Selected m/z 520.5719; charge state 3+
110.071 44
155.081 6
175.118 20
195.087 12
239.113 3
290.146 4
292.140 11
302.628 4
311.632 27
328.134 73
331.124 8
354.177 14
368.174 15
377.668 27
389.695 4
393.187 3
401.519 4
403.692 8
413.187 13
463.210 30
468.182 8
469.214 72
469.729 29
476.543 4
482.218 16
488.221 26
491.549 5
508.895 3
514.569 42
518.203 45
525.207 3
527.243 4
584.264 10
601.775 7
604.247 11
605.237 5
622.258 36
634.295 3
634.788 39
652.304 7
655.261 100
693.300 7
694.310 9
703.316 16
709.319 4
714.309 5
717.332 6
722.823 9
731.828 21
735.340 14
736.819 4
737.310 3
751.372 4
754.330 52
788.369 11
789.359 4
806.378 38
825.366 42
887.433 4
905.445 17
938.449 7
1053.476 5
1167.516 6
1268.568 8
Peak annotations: 110.071 = imm(H), 155.081 = b2+, 175.118 = y1+, 195.087 = int. GH, 239.113 = int. HT, 290.146 = y2+, 292.140 = b3+, 302.628 = b6-H2O++, 311.632 = b6++, 328.134 = y4++, 331.124 = int. TND, 368.174 = b7++, 377.668 = y5++, 393.187 = b4+, 403.692 = b8++, 413.187 = y6++, 468.182 = int. HTND, 469.214 = y11+++, 469.729 = y7++, 488.221 = y12+++, 514.569 = p-H2O+++, 518.203 = y3+, 527.243 = y8++, 584.264 = y9++, 604.247 = b6-H2O+, 605.237 = b6-NH3+, 622.258 = b6+, 634.788 = y10++, 655.261 = y4+, 693.300 = b12++, 694.310 = y11-H2O++, 703.316 = y11++, 717.332 = b7-H2O+, 722.823 = y12-H2O++, 731.828 = y12++, 735.340 = b7+, 737.310 = y5-NH3+, 754.330 = y5+, 788.369 = b8-H2O+, 789.359 = b8-NH3+, 806.378 = b8+, 825.366 = y6+, 887.433 = b9-H2O+, 905.445 = b9+, 938.449 = y7+, 1053.476 = y8+, 1167.516 = y9+, 1268.568 = y10+
Possible peptides: {"PGHTNDLAVHC[Nethylmaleimide]DR": "very high, 99%"}
Chemical formula: C64H98N22O22S
Mass error: -0.5 ppm
Explained intensity: 89%
Backbone bonds with an ion: 12 of 12
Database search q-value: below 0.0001
Measured neutral mass: 1558.694 Da
Residues the ladder does not order: none

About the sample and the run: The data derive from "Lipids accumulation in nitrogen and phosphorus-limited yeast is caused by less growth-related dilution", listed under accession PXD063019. The study covers Yarrowia lipolytica and Rhodotorula toruloides. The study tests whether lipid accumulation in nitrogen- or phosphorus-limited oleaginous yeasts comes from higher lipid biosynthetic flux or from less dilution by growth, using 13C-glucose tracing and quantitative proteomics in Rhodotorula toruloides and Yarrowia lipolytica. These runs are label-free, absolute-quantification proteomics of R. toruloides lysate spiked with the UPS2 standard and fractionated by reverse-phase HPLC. Recorded for this sample: strain: IFO0880; material: cells; method: label-free data-dependent acquisition, Orbitrap Fusion Lumos. The peptides come from proteins digested with trypsin. Spectra were acquired by HCD fragmentation.